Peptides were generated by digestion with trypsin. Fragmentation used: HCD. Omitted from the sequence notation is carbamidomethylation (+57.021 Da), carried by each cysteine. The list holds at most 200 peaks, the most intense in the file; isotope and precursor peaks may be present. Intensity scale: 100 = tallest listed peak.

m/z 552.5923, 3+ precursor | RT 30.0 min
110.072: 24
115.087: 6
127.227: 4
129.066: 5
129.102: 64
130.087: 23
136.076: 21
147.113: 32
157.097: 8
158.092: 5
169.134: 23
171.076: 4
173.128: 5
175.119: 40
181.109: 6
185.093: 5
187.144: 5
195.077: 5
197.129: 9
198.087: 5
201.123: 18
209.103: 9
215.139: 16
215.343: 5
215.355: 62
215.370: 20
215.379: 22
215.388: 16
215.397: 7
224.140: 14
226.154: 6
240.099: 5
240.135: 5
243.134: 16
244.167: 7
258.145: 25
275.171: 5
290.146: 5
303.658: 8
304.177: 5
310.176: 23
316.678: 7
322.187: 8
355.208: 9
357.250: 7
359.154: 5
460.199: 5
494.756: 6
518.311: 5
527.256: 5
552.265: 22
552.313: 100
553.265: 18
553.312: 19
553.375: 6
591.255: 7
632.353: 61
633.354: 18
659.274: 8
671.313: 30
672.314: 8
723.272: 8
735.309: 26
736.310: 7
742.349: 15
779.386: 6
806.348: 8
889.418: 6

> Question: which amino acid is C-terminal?
Arginine, written R.

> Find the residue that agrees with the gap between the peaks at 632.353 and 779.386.
gap=147.033; residue=methionine (M) with oxidation; residue mass=147.035

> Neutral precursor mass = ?
Multiplying (m/z − 1.00728) by 3 gives a neutral mass of 1654.755 Da.

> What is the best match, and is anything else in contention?
- HALPVGGM(ox)AAGSGDM(ox)PR - 99%

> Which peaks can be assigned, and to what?
b7+ 632.353 | y1+ 175.119 | y7-CH4SO+ 671.313 | y7+ 735.309 | imm. H 110.072 | b7+ isotope 633.354 | y8-CH4SO+ 742.349 | b2+ 209.103 | y3-CH4SO+ 355.208 | b3+ 322.187 | y8+ 806.348 | y7-CH4SO+ isotope 672.314 | y5+ 591.255 | y7+ isotope 736.310 | b7++ 316.678 | a2+ 181.109 | b8+ 779.386 | y7-H2O++ 359.154 | y1-NH3+ 158.092 | b3-H2O+ 304.177 | b5+ 518.311 | y5-CH4SO+ 527.256

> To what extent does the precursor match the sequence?
Computed m/z 552.5925, giving -0.3 ppm error.